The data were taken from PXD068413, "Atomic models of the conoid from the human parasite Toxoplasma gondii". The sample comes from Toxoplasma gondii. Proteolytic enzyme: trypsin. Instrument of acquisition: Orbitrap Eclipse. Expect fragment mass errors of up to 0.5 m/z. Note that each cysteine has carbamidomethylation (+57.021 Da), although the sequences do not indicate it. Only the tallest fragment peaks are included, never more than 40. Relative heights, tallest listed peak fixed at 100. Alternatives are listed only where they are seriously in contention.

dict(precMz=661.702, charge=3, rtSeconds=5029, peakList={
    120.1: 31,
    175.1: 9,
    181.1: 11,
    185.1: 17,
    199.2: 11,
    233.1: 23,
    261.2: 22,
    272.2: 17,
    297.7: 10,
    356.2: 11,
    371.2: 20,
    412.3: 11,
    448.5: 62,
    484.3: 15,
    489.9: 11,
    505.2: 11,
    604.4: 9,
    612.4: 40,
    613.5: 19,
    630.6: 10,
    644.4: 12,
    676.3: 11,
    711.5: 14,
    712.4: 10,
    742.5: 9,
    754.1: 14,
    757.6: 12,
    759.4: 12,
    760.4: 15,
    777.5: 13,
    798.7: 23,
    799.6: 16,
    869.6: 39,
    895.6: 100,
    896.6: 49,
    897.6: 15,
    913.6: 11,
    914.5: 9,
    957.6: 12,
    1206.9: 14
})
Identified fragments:
  120.1 F immonium
  175.1 y1
  233.1 a2
  261.2 b2
  272.2 y2
  356.2 y6^2+
  371.2 y3
  448.5 y8^2+
  484.3 y4
  505.2 y9^2+
  612.4 y5
  613.5 y5 isotope
  676.3 b6
  711.5 y6
  759.4 b7-H2O
  760.4 b7-NH3
  777.5 b7
  895.6 y8
  896.6 y8 isotope
  1206.9 y11
Candidates: {"FLAENTTPTLPSVQLVPR": 0.99}
Mods: none
Elemental formula: C90H147N23O27
Bond coverage: 11 of 17
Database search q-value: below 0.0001
Organism: Toxoplasma gondii
Observed mass: 1982.084 Da
Residues the ladder does not order: F1-L2, A3-T6, P8-T9, P11-S12